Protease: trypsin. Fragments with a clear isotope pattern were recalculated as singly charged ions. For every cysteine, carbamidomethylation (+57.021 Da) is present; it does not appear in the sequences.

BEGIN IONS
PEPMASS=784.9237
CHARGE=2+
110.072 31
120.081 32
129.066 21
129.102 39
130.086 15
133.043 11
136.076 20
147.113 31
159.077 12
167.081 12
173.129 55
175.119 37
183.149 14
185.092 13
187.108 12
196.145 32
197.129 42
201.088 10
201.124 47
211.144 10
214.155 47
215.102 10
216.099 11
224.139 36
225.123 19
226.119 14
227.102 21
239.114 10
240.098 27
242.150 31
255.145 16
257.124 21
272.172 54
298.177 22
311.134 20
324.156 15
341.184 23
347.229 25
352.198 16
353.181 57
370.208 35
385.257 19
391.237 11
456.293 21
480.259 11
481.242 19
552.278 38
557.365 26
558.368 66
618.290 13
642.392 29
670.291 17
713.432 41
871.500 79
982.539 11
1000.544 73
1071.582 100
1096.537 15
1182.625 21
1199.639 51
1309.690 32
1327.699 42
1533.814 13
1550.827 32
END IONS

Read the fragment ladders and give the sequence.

Precursor at m/z 784.9237 and 2+, hence neutral mass 1567.833 Da.

y series (read from the C-terminus; start 19.018, water plus a proton):
y1 175.119: +156.101 = R
y2 272.172: +97.053 = P
y3 385.257: +113.085 = L/I
y4 456.293: +71.036 = A
y 642.392: +186.099 = maybe W, or S + V; order not shown
y 713.432: +71.040 = A
y 871.500: +158.068 = maybe A + S, or G + T; order not shown
y 1000.544: +129.044 = E
y 1071.582: +71.038 = A
y 1199.639: +128.057 = Q
y 1327.699: +128.060 = Q
Gap between the last y ion and the whole peptide (MH+): 241.14 = maybe L/I + Q; order not shown

In the b series, reading runs from the N-terminus and begins at a proton (1.007):
b2 242.150: +241.143 = maybe L/I + Q; order not shown
b3 370.208: +128.058 = Q

Putting the steps together: [gap 241.143]QQAE[gap 158.068]A[gap 186.099]ALPR. This is not a full sequence. L stands for leucine or isoleucine, which have the same mass.

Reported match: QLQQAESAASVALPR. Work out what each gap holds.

The gap of 241.143 is QL, calculated 241.143.
The gap of 158.068 is SA, calculated 158.069.
The gap of 186.099 is SV, calculated 186.100.
Total: 1567.832 Da calculated, 1567.833 Da from the precursor.

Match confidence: 99%
Fragment matches: SA internal at 159.077, y1 at 175.119, LP-CO internal at 183.149, SV internal at 187.108, AE internal at 201.088, LP internal at 211.144, a2 at 214.155, b2-H2O at 224.139, b2-NH3 at 225.123, b2 at 242.150, y2-NH3 at 255.145, QQ internal at 257.124, y2 at 272.172, b3-H2O at 352.198, b3-NH3 at 353.181, b3 at 370.208, y3 at 385.257, y4 at 456.293, b4-H2O at 480.259, b4-NH3 at 481.242, b5-NH3 at 552.278, y6 at 642.392, y7 at 713.432, y9 at 871.500, y10-H2O at 982.539, y10 at 1000.544, y11 at 1071.582, b11-NH3 at 1096.537, y12 at 1199.639, y13-H2O at 1309.690, y13 at 1327.699